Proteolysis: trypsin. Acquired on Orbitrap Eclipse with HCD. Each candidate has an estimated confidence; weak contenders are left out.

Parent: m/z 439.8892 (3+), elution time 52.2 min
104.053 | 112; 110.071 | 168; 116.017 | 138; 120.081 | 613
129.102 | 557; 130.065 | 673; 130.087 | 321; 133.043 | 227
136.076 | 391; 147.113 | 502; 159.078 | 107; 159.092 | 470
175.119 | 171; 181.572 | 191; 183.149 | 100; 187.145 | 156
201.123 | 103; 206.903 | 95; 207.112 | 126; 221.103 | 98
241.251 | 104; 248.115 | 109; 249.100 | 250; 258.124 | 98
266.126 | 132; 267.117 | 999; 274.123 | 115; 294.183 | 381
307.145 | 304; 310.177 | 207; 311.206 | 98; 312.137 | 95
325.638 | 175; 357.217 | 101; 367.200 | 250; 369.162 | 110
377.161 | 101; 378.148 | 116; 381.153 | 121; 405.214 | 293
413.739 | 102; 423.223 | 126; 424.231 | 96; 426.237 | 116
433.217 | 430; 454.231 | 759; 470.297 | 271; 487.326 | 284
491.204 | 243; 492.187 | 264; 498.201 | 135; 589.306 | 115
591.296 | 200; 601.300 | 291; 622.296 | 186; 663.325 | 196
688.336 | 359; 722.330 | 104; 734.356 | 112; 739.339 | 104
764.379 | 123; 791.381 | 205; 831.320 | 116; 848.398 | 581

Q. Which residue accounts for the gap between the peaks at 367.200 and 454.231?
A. Subtraction gives 87.031, which matches the residue mass of serine (S) (87.032).

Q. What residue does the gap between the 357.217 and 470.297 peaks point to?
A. Here the gap is 113.080, a match for leucine or isoleucine (L/I) with its residue mass of 113.084.

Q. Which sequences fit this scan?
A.
- KVELC[Carbamidomethyl]SFSGYK, very strong, 99%

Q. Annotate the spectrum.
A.
120.081 → F immonium
129.102 → y1-H2O
130.087 → y1-NH3
133.043 → C(cam) immonium
136.076 → Y immonium
147.113 → y1
310.177 → y2
357.217 → b3
367.200 → y3
454.231 → y4
470.297 → b4
601.300 → y5
688.336 → y6

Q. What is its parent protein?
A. Large ribosomal subunit protein eL24 (RPL24, P83731), residues 2 to 12.

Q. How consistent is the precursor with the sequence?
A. Error in ppm: +1.7 (calculated m/z 439.8884).

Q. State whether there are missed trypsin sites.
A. 1, C-terminal to K1.

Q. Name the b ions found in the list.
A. b3 and b4.